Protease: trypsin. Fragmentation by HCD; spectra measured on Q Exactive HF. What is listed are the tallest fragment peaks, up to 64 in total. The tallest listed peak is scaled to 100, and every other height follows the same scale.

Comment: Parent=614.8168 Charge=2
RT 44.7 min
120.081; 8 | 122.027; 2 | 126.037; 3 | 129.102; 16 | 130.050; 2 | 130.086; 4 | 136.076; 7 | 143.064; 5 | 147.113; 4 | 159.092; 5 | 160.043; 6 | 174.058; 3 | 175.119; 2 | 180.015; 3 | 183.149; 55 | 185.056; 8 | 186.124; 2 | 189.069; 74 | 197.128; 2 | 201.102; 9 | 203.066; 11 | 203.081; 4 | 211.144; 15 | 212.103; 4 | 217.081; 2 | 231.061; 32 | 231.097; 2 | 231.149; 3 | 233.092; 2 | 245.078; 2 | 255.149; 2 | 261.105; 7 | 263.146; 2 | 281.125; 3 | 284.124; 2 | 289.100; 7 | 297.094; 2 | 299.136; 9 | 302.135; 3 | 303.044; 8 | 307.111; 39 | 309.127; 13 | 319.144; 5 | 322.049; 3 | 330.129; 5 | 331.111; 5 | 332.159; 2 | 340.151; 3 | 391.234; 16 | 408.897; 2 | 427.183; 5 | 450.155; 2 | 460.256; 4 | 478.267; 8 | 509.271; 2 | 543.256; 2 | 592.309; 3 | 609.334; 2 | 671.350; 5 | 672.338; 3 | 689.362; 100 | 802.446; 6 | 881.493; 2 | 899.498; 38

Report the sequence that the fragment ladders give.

At charge 2+, a precursor m/z of 614.8168 gives a neutral mass of 1227.619 Da.

y ions: C-terminus first, starting mass water plus a proton (19.018):
y1 147.113: +128.095 = K
y3 391.234: +244.121 = possibly F + P, or L/I + M (order not shown)
y4 478.267: +87.033 = S
y5 592.309: +114.042 = N
y6 689.362: +97.053 = P
y7 802.446: +113.084 = L/I
y8 899.498: +97.052 = P
MH+ exceeds the last y ion by 329.13, corresponding to a gap, not read here

Here is the b series, read from the N-terminus and starting from a proton (1.007):
b2 231.061: +230.054 = possibly D + D
b3 330.129: +99.068 = V
b4 427.183: +97.054 = P

Result: <230.054>VPLPNS<244.121>K, incomplete where a mass is shown. L is written for L/I.

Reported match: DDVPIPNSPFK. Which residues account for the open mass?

230.054 = DD (calculated 230.054)
244.121 = PF (calculated 244.121)
Whole peptide: calculated 1227.614 Da, measured 1227.619.

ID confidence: 99%
Peak annotations: 120.081 (Imm-F), 129.102 (y1-H2O+), 130.086 (y1-NH3+), 147.113 (y1+), 183.149 (internal PI-CO), 197.128 (internal VP), 203.066 (a2+), 211.144 (internal PI), 212.103 (internal PN), 231.061 (b2+), 281.125 (internal PNS-H2O), 299.136 (internal PNS), 302.135 (a3+), 330.129 (b3+), 332.159 (internal SPF), 391.234 (y3+), 427.183 (b4+), 460.256 (y4-H2O+), 478.267 (y4+), 509.271 (internal PIPNS), 543.256 (internal PNSPF), 592.309 (y5+), 671.350 (y6-H2O+), 672.338 (y6-NH3+), 689.362 (y6+), 802.446 (y7+), 881.493 (y8-H2O+), 899.498 (y8+)